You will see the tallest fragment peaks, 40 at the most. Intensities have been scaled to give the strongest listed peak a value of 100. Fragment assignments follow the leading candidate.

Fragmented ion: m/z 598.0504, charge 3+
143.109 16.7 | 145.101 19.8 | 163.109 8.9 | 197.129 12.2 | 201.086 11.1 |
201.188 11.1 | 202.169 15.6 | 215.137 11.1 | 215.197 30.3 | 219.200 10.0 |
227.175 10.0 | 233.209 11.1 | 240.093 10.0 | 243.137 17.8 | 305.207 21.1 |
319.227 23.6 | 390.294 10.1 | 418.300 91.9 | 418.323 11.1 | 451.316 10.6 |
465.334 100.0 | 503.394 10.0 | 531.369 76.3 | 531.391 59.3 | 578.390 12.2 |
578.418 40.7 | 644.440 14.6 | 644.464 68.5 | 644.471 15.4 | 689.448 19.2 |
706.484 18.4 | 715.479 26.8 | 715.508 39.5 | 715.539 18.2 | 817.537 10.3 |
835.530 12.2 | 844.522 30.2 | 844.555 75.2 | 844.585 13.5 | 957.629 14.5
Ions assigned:
- 451.316: y_1 +K(+304.21)
- 706.484: y_3 +RV
- 835.530: y_4 +E
- 715.508: b_4
- 844.555: b_5 +E
- 957.629: b_6 +L
- 689.448: y_3-NH3
Interpretation: (+304.21)-AILLELERVK(+304.21) (50%)

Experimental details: Sample: Felis catus. Sample details: time: 7 days post-infection. The enzyme used for digestion was trypsin. Measured on TripleTOF 5600.